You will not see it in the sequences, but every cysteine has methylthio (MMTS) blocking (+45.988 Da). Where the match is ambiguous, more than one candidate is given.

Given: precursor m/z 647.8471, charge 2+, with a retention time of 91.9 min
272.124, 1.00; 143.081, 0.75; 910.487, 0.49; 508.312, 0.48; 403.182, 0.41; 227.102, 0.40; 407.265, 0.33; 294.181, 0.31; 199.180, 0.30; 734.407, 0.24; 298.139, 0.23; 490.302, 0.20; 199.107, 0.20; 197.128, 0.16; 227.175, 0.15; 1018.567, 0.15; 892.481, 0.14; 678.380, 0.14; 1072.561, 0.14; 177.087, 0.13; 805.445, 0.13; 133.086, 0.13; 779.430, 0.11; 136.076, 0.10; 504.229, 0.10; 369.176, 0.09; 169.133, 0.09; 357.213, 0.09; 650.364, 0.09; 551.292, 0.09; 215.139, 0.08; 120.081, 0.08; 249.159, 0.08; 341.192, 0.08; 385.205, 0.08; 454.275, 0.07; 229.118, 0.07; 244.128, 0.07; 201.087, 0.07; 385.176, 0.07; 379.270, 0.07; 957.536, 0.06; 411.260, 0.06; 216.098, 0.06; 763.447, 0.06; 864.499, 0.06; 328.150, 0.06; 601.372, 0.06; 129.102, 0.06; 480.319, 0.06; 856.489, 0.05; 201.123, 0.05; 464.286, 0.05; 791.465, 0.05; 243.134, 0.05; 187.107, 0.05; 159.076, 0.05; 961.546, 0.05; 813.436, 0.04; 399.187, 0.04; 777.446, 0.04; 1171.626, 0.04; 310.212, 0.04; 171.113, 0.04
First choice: AAEIPPVLTPEAS
Certainty: 99%
Modified residues: none
Molecular formula: C58H95N13O20
Calculated mass: 1293.6816 Da
Mass error: -1.5 ppm
Intensity explained: 55%
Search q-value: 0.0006
Protein match: Biotin carboxyl carrier protein of acetyl-CoA carboxylase (AXG93_3932s1090, A0A176VKB0)
Stretches of unproven order: P6-V7, P10-E11, A12-S13
Identified fragments: b3 (272.124); b2 (143.081); y9 (910.487); internal PPVLT (508.312); y4 (403.182); internal IPPV (407.265); internal PPV (294.181); internal PEA (298.139); y9-H2O (892.481); b7 (678.380); y2 (177.087); y5 (504.229); a4 (357.213); b4 (385.205); a3 (244.128); internal PVLT (411.260); internal TPE (328.150); b8 (791.465); y2-H2O (159.076); y8 (813.436); internal TPEA (399.187); b12-H2O (1171.626); internal PVL (310.212)

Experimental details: Species of origin: Marchantia polymorpha. Proteolysis: trypsin. The instrument in this experiment was Orbitrap Exploris 480; ions were fragmented by HCD.